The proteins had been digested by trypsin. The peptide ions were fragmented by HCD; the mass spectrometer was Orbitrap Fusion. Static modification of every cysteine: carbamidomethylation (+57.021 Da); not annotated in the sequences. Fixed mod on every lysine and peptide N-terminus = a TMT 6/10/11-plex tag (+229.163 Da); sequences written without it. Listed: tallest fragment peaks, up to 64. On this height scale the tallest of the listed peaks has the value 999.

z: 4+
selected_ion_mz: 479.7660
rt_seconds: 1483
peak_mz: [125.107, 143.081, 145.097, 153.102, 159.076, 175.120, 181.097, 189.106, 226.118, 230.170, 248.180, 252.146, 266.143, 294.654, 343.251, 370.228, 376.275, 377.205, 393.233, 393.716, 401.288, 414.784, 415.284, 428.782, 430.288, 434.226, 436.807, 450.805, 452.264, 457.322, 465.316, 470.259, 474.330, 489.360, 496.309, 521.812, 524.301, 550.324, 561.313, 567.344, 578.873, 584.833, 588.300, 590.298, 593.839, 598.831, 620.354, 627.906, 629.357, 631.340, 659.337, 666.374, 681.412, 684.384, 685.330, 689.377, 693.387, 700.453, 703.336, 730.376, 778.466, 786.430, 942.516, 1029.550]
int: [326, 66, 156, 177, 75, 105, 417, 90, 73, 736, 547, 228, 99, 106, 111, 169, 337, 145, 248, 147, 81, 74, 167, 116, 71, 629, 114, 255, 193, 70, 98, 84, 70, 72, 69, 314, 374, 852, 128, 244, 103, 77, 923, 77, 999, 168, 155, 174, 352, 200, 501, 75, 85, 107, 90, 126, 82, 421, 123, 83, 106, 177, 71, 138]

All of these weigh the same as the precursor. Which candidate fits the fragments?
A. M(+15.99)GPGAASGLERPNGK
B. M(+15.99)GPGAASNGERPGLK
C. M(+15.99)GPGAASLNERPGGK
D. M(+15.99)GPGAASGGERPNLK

The answer is M(+15.99)GPGAASGGERPNLK, option D.

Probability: 99%
Peak labels:
- AA internal, 143.081
- AS internal, 159.076
- PGA internal, 226.118
- intact tag, 230.170
- b2-CH4SO+, 370.228
- y1+, 376.275
- b1+, 377.205
- y5++, 428.782
- b2+, 434.226
- y2+, 489.360
- y7++, 521.812
- b4-CH4SO+, 524.301
- y8++, 550.324
- y9-H2O++, 584.833
- b4+, 588.300
- y9++, 593.839
- y10-H2O++, 620.354
- y10++, 629.357
- a5+, 631.340
- b5+, 659.337
- b6-CH4SO+, 666.374
- y12-H2O++, 684.384
- y12++, 693.387
- y4+, 700.453
- b6+, 730.376